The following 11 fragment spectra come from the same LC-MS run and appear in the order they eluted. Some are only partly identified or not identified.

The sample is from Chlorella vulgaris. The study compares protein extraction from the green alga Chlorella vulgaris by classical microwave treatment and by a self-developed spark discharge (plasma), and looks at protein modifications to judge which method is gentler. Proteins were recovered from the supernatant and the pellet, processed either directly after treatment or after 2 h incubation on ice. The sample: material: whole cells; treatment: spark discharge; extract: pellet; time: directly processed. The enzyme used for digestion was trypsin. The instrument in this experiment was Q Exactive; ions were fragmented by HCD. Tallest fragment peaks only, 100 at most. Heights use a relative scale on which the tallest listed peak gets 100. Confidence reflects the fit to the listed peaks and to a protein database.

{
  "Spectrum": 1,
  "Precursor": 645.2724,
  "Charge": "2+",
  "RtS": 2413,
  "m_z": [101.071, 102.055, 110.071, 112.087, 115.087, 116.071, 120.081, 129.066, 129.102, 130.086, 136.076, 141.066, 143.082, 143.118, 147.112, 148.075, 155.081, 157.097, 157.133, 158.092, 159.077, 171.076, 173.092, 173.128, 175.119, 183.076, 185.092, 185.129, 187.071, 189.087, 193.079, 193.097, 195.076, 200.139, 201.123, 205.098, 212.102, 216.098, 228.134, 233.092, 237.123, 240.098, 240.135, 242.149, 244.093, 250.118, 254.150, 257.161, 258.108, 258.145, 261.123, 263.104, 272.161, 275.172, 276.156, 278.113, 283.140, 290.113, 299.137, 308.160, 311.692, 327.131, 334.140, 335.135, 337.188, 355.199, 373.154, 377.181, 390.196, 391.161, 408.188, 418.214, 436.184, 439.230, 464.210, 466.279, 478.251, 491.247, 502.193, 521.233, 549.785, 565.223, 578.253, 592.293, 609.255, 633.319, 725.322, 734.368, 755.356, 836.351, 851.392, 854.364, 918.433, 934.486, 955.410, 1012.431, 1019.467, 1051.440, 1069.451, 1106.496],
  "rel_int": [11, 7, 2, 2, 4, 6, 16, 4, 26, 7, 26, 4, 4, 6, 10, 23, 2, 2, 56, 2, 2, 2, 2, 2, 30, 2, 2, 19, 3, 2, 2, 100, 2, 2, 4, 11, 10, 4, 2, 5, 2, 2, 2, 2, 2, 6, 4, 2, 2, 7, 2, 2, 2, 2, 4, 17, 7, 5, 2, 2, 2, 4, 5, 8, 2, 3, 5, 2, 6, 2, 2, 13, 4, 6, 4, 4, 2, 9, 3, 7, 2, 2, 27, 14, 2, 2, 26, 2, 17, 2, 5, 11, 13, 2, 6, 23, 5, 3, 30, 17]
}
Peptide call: (cam)-YGGTEFGGSSDR
Est. probability: 85%
Mods: carbamidomethylation on the N-terminus | Theoretical neutral mass: 1288.5320 Da | Protein: Nitrogen regulatory protein P-II (D9Q98_002472, A0A9D4YZB1) | Taxon: Chlorella vulgaris
Peaks accounted for: a1 = 193.097; y11 = 1069.451; y1 = 175.119; y6 = 578.253; y7 = 725.322; imm(Y) = 136.076; y10 = 1012.431; b2 = 278.113; imm(F) = 120.081; FG internal = 205.098; y8 = 854.364; b3 = 335.135; y5 = 521.233; imm(E) = 102.055; y9 = 955.410; a2 = 250.118; EFG internal = 334.140; GGT internal = 216.098; y4 = 464.210; b4 = 436.184; GT-H2O internal = 141.066; y11-H2O = 1051.440; a4 = 408.188; GT internal = 159.077; imm(R-NH3) = 112.087; y8-H2O = 836.351; b5 = 565.223; y1-NH3 = 158.092; EFGG internal = 391.161; y3 = 377.181

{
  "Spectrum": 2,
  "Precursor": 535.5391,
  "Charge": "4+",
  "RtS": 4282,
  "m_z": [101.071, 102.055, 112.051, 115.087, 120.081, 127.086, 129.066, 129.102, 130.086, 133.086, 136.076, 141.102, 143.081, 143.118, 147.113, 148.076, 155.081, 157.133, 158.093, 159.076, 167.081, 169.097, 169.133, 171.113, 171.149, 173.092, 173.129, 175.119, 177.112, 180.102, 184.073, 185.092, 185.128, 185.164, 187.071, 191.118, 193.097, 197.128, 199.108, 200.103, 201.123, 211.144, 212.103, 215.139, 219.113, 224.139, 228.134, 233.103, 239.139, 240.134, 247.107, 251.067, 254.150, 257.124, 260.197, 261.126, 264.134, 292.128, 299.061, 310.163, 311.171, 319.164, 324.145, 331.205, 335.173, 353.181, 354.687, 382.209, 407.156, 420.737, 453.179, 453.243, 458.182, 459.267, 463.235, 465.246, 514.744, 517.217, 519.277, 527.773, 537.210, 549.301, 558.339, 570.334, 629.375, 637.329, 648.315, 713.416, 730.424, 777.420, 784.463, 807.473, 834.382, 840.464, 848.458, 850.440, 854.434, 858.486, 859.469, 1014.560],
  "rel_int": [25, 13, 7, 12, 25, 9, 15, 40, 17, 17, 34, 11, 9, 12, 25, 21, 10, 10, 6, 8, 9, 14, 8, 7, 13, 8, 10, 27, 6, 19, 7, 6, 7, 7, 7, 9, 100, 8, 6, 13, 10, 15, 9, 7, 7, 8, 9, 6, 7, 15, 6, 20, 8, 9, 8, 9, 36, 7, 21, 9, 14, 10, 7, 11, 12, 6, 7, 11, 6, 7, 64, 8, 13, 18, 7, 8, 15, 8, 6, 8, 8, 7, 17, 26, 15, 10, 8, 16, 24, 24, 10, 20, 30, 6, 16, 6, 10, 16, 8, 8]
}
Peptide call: APAAAATTAAGAQAGVQTAVQGVR isolated at M+1
Est. probability: 99%
Mods: none | Theoretical neutral mass: 2137.1240 Da | Protein: Uncharacterized protein (D9Q98_008985, A0A9D4TGZ0) | Taxon: Chlorella vulgaris
Peaks accounted for: y1 = 175.119; imm(Q) = 101.071; y7 = 730.424; y4 = 459.267; y5 = 558.339; y8 = 858.486; y6 = 629.375; b3 = 240.134; b4 = 311.171; b2 = 169.097; b5 = 382.209; y3 = 331.205; a2 = 141.102; b11 = 854.434; b8-H2O = 637.329; b6 = 453.243; y10 = 1014.560; y8-H2O++ = 420.737; y1-NH3 = 158.093; y8-H2O = 840.464

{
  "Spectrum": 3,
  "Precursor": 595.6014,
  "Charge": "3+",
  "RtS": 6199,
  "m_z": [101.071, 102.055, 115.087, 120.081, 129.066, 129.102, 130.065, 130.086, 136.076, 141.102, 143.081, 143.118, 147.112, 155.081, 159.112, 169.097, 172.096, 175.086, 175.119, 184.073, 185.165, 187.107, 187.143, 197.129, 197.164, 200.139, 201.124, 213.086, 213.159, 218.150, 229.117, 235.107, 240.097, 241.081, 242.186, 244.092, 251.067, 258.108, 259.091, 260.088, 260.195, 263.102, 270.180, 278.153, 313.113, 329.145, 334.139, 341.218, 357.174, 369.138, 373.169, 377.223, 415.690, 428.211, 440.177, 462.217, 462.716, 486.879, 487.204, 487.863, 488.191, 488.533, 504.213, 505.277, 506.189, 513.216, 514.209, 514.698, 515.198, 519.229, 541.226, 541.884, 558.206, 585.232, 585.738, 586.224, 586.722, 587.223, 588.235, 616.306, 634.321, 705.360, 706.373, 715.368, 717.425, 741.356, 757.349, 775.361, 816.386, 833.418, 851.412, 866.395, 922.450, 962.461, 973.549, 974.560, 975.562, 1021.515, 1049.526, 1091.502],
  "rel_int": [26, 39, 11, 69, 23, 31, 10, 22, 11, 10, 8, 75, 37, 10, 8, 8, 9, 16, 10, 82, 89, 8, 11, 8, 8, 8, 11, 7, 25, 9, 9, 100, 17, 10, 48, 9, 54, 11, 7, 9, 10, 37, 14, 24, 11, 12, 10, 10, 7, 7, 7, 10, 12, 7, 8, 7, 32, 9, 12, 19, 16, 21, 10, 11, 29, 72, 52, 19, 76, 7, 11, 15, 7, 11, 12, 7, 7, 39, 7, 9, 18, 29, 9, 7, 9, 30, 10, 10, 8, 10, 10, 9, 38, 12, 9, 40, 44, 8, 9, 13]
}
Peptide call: DFAGDSVEEQAEQVMK isolated at M+2
Est. probability: 99%
Mods: none | Theoretical neutral mass: 1781.7778 Da | Protein: Uncharacterized protein (D9Q98_007515, A0A9D4TLP6) | Taxon: Chlorella vulgaris
Peaks accounted for: a2 = 235.107; imm(F) = 120.081; imm(E) = 102.055; b2 = 263.102; y1 = 147.112; y1-H2O = 129.102; y6 = 705.360; b5 = 506.189; imm(Q) = 101.071; y2 = 278.153; y1-NH3 = 130.086; y5 = 634.321; y9 = 1091.502; EQA internal = 329.145; y8 = 962.461; y4 = 505.277; b3 = 334.139; y7 = 833.418; y3 = 377.223; AGD internal = 244.092; GDS internal = 260.088; y5-H2O = 616.306; y7-NH3 = 816.386; EQV internal = 357.174; AEQV internal = 428.211

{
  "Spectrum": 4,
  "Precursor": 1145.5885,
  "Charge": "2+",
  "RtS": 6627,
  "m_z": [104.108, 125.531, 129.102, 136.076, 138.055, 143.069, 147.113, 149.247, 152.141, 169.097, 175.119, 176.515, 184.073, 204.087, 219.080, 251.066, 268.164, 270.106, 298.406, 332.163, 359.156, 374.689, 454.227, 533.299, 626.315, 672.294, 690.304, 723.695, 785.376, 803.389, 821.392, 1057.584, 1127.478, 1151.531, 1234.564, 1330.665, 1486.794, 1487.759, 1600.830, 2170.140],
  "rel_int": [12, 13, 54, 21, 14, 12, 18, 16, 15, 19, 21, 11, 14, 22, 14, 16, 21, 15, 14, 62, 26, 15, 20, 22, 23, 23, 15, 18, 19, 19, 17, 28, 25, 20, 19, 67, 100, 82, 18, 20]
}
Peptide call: GTEAIM(ox)AIGVDSAPSAAVVEAVSK isolated at M+1
Est. probability: 90%
Mods: oxidation on M6 | Theoretical neutral mass: 2288.1570 Da | Protein: D-3-phosphoglycerate dehydrogenase (D9Q98_005375, A0A9D4YW19) | Taxon: Chlorella vulgaris
Peaks accounted for: y16 = 1486.794; y14 = 1330.665; AIM(ox) internal = 332.163; y1-H2O = 129.102; y11 = 1057.584; b4 = 359.156; b7-CH4SO = 626.315; b7-H2O = 672.294; y5 = 533.299; b5-H2O = 454.227; b8 = 803.389; b8-H2O = 785.376; y1 = 147.113; b3-H2O = 270.106; b7 = 690.304

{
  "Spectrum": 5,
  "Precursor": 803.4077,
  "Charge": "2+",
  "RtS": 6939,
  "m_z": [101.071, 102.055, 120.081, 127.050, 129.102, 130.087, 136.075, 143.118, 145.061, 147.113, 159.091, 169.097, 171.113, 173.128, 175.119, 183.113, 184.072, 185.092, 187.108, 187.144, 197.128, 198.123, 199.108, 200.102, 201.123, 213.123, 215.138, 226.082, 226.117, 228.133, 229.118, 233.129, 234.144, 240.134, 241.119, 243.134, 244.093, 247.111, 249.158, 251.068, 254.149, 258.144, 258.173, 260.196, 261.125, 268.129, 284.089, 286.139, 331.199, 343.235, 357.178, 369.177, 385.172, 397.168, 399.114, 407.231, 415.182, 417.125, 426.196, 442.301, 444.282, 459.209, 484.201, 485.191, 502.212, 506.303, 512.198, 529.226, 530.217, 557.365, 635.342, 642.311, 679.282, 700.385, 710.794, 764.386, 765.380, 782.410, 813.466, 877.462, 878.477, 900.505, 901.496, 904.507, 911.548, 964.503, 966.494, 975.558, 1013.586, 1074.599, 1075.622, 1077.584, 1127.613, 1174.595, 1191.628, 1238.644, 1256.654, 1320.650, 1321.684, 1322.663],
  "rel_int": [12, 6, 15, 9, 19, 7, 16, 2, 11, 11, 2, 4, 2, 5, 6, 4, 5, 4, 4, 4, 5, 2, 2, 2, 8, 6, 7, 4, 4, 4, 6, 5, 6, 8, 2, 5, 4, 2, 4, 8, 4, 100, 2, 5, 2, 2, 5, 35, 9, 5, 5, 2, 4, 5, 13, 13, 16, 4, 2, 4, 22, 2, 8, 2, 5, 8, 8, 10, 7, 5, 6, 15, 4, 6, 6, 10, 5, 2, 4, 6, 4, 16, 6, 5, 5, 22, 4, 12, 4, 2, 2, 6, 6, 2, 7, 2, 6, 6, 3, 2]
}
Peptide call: (cam)-DLENLSIEEVM(ox)LK
Est. probability: 55%
Other contenders: D(cam)LENLSIEEVM(ox)LK, probability 15%
Too few site-determining ions to place the modification firmly.
Peaks accounted for under the best match: a2 = 258.144; b2 = 286.139; y8 = 964.503; y1-H2O = 129.102; y8-CH4SO = 900.505; b3 = 415.182; b5 = 642.311; y3 = 407.231; a1 = 145.061; y1 = 147.113; y6 = 764.386; b4 = 529.226; b4-NH3 = 512.198; LS internal = 201.123; y4 = 506.303; y1-NH3 = 130.087; y10 = 1191.628; LE-CO internal = 215.138; y5 = 635.342; y9 = 1077.584; imm(E) = 102.055; y7 = 877.462; y6-CH4SO = 700.385; EV internal = 229.118; y3-CH4SO = 343.235; LE internal = 243.134; LEN internal = 357.178; y2 = 260.196; b3-H2O = 397.168; LS-CO internal = 173.128; M(ox)L-CO internal = 233.129; LS-H2O internal = 183.113; EN internal = 244.093; NL internal = 228.133; y4-CH4SO = 442.301; EN-H2O internal = 226.082; y9-CH4SO = 1013.586; y7-CH4SO = 813.466; M(ox)L internal = 261.125; VM(ox) internal = 247.111; SIEE internal = 459.209; y10-NH3 = 1174.595; b2-H2O = 268.129

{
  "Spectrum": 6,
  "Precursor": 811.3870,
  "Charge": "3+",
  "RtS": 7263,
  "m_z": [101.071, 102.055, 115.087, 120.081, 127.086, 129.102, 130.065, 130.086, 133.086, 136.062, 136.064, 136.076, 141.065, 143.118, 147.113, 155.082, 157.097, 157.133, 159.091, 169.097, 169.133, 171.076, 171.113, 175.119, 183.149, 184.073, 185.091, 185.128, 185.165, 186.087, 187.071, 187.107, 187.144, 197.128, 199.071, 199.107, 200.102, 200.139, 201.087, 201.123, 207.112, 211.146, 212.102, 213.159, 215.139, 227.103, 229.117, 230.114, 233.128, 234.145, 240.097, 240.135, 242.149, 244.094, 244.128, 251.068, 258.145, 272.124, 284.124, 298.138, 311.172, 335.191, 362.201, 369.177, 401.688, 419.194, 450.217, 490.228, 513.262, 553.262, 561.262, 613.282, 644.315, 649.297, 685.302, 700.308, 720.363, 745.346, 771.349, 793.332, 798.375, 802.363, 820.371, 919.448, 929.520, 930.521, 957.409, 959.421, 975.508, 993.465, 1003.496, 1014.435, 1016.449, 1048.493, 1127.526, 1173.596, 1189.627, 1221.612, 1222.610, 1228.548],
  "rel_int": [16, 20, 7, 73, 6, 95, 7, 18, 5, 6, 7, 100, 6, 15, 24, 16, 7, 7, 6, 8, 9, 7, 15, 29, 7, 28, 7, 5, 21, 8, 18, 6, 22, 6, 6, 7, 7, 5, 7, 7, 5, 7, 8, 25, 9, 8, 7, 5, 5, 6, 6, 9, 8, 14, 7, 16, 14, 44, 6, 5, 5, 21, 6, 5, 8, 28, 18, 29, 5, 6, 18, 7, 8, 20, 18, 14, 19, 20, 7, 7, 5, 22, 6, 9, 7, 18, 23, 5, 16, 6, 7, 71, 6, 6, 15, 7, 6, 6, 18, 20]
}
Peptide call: (cam)-VDFAATTGVEGVTLGGEASYDTSK
Est. probability: 85%
Mods: carbamidomethylation on the N-terminus | Theoretical neutral mass: 2431.1391 Da | Protein: Uncharacterized protein (D9Q98_002867, A0A9D4TUC4) | Taxon: Chlorella vulgaris
Peaks accounted for: imm(Y) = 136.076; a1 = 129.102; imm(F) = 120.081; y10 = 1014.435; b2 = 272.124; b4 = 490.228; b3 = 419.194; y1 = 147.113; y9 = 957.409; b8-H2O = 802.363; TL-CO internal = 187.144; y3 = 335.191; y12 = 1228.548; b7-H2O = 745.346; imm(E) = 102.055; y4 = 450.217; EG internal = 187.071; y1-NH3 = 130.086; b5 = 561.262; y11 = 1127.526; LG internal = 171.113; LG-CO internal = 143.118; TGV internal = 258.145; GGE internal = 244.094; y6 = 700.308; TGV-H2O internal = 240.135; TL internal = 215.139; b9 = 919.448; b6-H2O = 644.315; a2 = 244.128; b1 = 157.097; y5 = 613.282; y7 = 771.349; VE internal = 229.117; VT internal = 201.123; EA internal = 201.087; TL-H2O internal = 197.128; b10 = 1048.493; b8 = 820.371; y2 = 234.145; y16-NH3++ = 798.375; y5-H2O++ = 298.138

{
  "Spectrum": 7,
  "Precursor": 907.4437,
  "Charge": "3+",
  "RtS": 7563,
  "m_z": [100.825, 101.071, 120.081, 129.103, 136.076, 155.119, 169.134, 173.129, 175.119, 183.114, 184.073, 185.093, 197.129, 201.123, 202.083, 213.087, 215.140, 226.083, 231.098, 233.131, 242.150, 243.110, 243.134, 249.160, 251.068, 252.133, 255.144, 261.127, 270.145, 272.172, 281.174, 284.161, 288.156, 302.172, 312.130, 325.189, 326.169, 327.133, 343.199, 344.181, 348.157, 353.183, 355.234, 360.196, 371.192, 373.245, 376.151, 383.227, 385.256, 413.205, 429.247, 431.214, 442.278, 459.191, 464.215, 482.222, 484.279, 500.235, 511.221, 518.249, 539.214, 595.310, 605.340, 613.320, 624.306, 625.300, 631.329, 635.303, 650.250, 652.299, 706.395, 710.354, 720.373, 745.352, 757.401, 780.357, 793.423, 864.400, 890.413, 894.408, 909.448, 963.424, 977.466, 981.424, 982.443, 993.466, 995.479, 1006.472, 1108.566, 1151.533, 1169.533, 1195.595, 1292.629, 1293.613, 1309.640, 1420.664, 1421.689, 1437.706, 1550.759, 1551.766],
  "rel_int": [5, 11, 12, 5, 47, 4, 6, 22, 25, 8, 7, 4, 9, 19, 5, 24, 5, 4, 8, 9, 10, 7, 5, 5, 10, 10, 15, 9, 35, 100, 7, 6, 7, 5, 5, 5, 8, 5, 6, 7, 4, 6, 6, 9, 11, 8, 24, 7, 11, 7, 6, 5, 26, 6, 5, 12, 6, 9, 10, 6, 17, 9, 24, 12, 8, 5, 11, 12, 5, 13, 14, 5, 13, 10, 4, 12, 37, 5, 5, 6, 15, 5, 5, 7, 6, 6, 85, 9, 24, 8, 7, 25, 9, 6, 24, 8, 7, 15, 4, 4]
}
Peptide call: LSSITEPDYYLQNSLSDSTYGIPR isolated at M+1
Est. probability: 99%
Mods: none | Theoretical neutral mass: 2718.3025 Da | Protein: Plastid lipid-associated protein/fibrillin conserved domain-containing protein (D9Q98_000216, A0A9D4Z1C5) | Taxon: Chlorella vulgaris
Peaks accounted for: y2 = 272.172; y9 = 995.479; imm(Y) = 136.076; y7 = 793.423; b3-H2O = 270.145; y4 = 442.278; y1 = 175.119; y11 = 1195.595; PDY internal = 376.151; y5 = 605.340; y12 = 1309.640; y10 = 1108.566; PD internal = 213.087; a2 = 173.129; b2 = 201.123; PDYY internal = 539.214; y2-NH3 = 255.144; y13 = 1437.706; y6 = 706.395; PDYYL internal = 652.299; PDYYLQ internal = 780.357; b6-H2O = 613.320; y3 = 385.256; b6 = 631.329; imm(Q) = 101.071; LQ internal = 242.150; b9 = 1006.472; IT-H2O internal = 197.129; ITE-H2O internal = 326.169; TE internal = 231.098; b10-H2O = 1151.533; y13-NH3 = 1420.664; b2-H2O = 183.114; QN internal = 243.110; ITE internal = 344.181; b3 = 288.156; b4-H2O = 383.227; b10 = 1169.533; NS-H2O internal = 184.073; SIT-H2O internal = 284.161; b5-H2O = 484.279; y9-H2O = 977.466; NS internal = 202.083; SITE internal = 431.214; SIT internal = 302.172; y13-H2O++ = 710.354; IT internal = 215.140; YY internal = 327.133; PD-CO internal = 185.093

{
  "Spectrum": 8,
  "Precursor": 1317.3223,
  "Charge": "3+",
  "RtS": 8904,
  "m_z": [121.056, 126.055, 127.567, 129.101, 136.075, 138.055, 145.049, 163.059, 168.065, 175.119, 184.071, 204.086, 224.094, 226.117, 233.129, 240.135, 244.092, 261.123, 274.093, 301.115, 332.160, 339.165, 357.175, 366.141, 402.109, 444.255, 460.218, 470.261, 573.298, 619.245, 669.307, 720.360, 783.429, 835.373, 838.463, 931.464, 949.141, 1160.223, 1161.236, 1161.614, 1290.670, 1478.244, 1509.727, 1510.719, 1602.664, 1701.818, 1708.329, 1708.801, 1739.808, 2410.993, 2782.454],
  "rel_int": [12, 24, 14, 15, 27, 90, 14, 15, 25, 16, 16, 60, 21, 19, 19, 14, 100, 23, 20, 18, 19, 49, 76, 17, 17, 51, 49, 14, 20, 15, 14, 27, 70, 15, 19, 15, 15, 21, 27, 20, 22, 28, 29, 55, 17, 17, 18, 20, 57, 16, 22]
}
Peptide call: ENLLPYAQPTM(ox)DSVVSSPYYSSLVQHLQPIEPTRA isolated at M+3
Est. probability: 70%
Other contenders: ENLLPYAQ(deam)PTM(ox)DSVVSSPYYSSLVQHLQPIEPTRA isolated at M+2, probability 5%; ENLLPYAQPTM(ox)DSVVSSPYYSSLVQ(deam)HLQPIEPTRA isolated at M+2, probability 5%
The 1 Da shift has two readings: isotope or deamidation.
Protein: Uncharacterized protein (D9Q98_001600, A0A9D4TUM8) | Taxon: Chlorella vulgaris
Peaks accounted for under the best match: b2 = 244.092; b3 = 357.175; y7 = 783.429; y4 = 444.255; PYAQ internal = 460.218; b3-H2O = 339.165; y27++ = 1509.727; imm(Y) = 136.075; y10 = 1161.614; y5 = 573.298; y15++ = 838.463; PYA internal = 332.160; b4 = 470.261

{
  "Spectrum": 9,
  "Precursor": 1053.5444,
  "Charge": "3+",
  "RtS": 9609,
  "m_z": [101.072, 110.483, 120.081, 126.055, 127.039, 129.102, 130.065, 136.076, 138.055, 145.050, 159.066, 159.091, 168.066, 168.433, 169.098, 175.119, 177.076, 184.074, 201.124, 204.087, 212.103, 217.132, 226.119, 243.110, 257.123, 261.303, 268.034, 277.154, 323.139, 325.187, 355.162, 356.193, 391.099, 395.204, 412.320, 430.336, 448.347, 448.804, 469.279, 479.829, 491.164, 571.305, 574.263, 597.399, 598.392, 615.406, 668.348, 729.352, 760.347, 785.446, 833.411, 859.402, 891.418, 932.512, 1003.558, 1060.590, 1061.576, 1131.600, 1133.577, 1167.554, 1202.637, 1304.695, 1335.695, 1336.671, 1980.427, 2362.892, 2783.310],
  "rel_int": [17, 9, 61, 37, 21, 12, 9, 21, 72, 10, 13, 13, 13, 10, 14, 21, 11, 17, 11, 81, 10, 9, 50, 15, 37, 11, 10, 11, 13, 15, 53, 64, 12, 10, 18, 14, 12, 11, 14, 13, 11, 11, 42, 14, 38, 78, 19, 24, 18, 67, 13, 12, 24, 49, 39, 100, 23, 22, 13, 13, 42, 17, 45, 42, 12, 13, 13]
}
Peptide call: TLDLSSNQLSGVVPQEWTAAGAFPALESLR isolated at M+1
Est. probability: 90%
Mods: none | Theoretical neutral mass: 3156.6091 Da | Protein: Protein kinase domain-containing protein (D9Q98_007315, A0A9D4YVR7) | Taxon: Chlorella vulgaris
Peaks accounted for: y10 = 1060.590; y7 = 785.446; NQL internal = 356.193; imm(F) = 120.081; y8 = 932.512; y12 = 1202.637; y9 = 1003.558; y11 = 1131.600; y1 = 175.119; imm(Q) = 101.072; VPQ internal = 325.187; imm(W) = 159.091; b8 = 859.402

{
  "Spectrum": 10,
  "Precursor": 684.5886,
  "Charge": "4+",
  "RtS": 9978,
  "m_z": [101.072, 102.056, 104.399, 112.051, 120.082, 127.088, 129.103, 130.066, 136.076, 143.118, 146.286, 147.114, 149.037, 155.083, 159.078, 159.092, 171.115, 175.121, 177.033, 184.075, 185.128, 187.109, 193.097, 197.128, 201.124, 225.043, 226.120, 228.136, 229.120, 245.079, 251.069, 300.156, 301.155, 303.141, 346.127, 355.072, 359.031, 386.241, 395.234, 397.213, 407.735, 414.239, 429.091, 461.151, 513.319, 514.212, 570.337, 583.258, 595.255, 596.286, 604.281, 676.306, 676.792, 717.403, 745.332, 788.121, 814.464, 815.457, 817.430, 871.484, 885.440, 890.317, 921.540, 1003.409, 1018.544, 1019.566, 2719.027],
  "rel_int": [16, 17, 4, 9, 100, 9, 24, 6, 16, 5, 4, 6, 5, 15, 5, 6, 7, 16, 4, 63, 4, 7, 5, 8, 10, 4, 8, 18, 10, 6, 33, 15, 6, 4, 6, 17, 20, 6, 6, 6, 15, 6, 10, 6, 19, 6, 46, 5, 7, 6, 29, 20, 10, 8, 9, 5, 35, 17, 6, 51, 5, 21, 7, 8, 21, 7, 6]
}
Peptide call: VSNLSEDVTEDDLADLFGPFGPIQR isolated at M+1
Est. probability: 90%
Mods: none | Theoretical neutral mass: 2733.3134 Da | Protein: Eukaryotic translation initiation factor 3 subunit G (D9Q98_000426, A0A9D4TYA9) | Taxon: Chlorella vulgaris
Peaks accounted for: imm(F) = 120.082; y8 = 871.484; y5 = 570.337; y7 = 814.464; y9 = 1018.544; y4 = 513.319; imm(E) = 102.056; imm(Q) = 101.072; y1 = 175.121; y7++ = 407.735; DLA internal = 300.156; b7 = 745.332; y6 = 717.403; b2 = 187.109; b4 = 414.239; a4 = 386.241; b3 = 301.155; b4-NH3 = 397.213; TED internal = 346.127; TEDD internal = 461.151

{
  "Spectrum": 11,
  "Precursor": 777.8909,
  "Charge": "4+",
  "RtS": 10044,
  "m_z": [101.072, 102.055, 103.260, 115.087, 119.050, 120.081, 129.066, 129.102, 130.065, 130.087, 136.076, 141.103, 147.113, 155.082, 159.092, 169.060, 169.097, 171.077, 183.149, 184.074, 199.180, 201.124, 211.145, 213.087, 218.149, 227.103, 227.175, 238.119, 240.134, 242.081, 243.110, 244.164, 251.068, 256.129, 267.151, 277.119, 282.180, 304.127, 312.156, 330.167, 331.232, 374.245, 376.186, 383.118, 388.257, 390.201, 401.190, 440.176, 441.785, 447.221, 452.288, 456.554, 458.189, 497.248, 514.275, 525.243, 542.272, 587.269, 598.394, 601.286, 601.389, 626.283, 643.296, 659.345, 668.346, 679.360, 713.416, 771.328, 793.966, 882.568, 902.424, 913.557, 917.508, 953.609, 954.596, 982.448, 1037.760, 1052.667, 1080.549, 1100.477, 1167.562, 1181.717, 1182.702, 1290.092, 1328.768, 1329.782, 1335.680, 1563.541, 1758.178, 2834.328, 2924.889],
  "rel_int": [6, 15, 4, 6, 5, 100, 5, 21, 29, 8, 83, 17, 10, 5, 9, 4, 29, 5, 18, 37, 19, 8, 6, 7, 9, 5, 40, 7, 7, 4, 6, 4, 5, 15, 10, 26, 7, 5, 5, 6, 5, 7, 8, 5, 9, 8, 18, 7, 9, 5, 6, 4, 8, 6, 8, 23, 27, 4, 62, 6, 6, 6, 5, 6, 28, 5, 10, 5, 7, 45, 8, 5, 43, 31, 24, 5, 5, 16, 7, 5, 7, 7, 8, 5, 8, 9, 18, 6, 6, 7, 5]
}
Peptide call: AGNWLPGSDTPAYLESLPASYGFDPLGLAK isolated at M+1
Est. probability: 90%
Mods: none | Theoretical neutral mass: 3106.5288 Da
Peaks accounted for: imm(F) = 120.081; imm(Y) = 136.076; y6 = 598.394; y9 = 917.508; y13++ = 668.346; b5 = 542.272; b5-NH3 = 525.243; y1-H2O = 129.102; y13 = 1335.680; PAS internal = 256.129; imm(E) = 102.055; y7 = 713.416; y1 = 147.113; y4 = 388.257; imm(W) = 159.092; y2 = 218.149; y2-NH3 = 201.124; y1-NH3 = 130.087; a5 = 514.275; PGSDT internal = 458.189; LPA internal = 282.180; b12 = 1167.562; PAS-H2O internal = 238.119; LES internal = 330.167; a2 = 101.072; y13-H2O++ = 659.345; b3 = 243.110; PLGLA internal = 452.288; y3 = 331.232; b2 = 129.066; LES-H2O internal = 312.156